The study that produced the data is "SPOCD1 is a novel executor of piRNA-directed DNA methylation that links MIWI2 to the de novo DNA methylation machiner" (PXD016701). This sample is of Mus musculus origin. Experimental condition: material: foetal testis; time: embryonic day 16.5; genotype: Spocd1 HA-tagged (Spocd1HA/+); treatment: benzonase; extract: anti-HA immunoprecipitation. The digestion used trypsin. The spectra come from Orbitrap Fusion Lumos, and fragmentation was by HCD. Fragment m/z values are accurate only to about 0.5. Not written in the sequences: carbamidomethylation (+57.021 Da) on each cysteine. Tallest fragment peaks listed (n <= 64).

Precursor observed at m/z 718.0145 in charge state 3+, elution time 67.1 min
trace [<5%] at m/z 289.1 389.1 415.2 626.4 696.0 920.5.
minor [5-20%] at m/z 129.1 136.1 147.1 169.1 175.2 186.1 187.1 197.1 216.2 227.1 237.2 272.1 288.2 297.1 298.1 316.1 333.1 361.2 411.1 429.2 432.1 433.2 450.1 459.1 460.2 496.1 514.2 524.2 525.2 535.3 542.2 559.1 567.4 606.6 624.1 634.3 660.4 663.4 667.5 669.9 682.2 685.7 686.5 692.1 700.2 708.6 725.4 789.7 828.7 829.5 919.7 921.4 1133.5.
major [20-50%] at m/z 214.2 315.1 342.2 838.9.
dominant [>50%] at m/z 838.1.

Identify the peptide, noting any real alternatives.
VNTYPEDSLPDEEKSSTIK
Estimated probability: 0.99

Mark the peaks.
129.1  y1-H2O
136.1  Y immonium
147.1  y1
186.1  a2
197.1  b2-NH3
214.2  b2
288.2  b5(2+)
297.1  b3-H2O
315.1  b3
361.2  y3
460.2  b4-H2O
535.3  y5
559.1  y15(3+) or b10(2+)
567.4  y10(2+)
663.4  y6
667.5  y12(2+)
789.7  y14(2+)
838.1  y15(2+)
919.7  y16(2+)
921.4  y8
1133.5  y10

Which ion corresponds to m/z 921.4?
Identity of m/z 921.4: y8 - the last 8 residues (EEKSSTIK), charge 1+.

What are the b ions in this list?
b2, b3 and b5.

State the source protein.
Mitogen-activated protein kinase kinase kinase kinase 5 (Map4k5, Q8BPM2), residues 398 to 416.

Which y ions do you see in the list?
y1, y3, y5, y6, y8, y10, y12, y14, y15 and y16.